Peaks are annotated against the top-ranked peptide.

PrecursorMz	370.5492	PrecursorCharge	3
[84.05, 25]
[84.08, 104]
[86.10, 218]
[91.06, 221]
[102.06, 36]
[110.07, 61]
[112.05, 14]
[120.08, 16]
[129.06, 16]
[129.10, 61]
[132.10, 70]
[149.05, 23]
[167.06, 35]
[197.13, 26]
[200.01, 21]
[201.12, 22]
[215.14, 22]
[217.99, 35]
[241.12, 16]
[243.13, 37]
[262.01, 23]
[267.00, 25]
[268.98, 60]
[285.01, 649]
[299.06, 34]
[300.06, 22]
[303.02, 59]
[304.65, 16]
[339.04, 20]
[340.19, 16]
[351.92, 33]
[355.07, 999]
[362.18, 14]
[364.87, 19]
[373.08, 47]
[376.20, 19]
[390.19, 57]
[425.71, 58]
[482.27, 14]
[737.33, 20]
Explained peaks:
132.10  y(1) +L
243.13  y(2)-H2O
482.27  y(8)-H2O^2
241.12  b(2)-NH3
340.19  b(3)-NH3
364.87  p-NH3^3
84.05  immonium E-H2O
84.08  immonium K-NH3
86.10  immonium L/I
102.06  immonium E
110.07  immonium H
Best hit: KEVLNKHEL
Assignment confidence: 0.60
Neutral mass: 1108.626 Da

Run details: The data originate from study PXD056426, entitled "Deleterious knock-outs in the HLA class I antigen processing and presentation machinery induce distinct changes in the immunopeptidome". Sample species: Homo sapiens. Experimental condition: strain: HAP1; material: cultured cells; extract: HLA class I immunopeptides (W6/32 immunoprecipitation). Protease digestion: not performed. Instrument: Q Exactive HF; fragmentation: HCD.